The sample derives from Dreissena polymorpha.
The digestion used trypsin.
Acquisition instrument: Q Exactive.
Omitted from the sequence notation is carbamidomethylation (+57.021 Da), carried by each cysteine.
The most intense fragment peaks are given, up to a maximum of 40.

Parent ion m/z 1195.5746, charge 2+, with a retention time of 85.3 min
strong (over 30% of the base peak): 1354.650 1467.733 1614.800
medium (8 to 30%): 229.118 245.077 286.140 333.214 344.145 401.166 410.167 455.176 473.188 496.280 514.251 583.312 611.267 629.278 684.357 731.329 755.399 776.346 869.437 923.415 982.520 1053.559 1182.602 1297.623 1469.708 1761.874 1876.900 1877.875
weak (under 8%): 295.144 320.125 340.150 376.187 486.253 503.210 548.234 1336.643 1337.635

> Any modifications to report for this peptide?
No modifications to list.

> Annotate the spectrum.
229.118: int VE
245.077: int ED
286.140: b3
295.144: int FF
333.214: y3
344.145: int VED
376.187: int LDF
401.166: b4
473.188: int EDLD
486.253: a5
496.280: y4
514.251: b5
583.312: y5
611.267: b6-H2O
629.278: b6
684.357: y6
755.399: y7
776.346: b7
869.437: y8
923.415: b8
982.520: y9
1053.559: y10
1182.602: y11
1297.623: y12
1336.643: y13-H2O
1337.635: y13-NH3
1354.650: y13
1467.733: y14
1614.800: y15
1761.874: y16
1876.900: y17

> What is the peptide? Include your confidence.
GVEDLDFFIGDEALNATSYSVK
Confidence in the match: very high

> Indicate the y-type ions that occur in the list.
y3, y4, y5, y6, y7, y8, y9, y10, y11, y12, y13, y14, y15, y16 and y17.

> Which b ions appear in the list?
b3, b4, b5, b6, b7 and b8.

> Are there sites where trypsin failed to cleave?
No missed sites.

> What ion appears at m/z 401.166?
The ion observed at m/z 401.166 is b4. It represents the first 4 residues (GVED), charge 1+.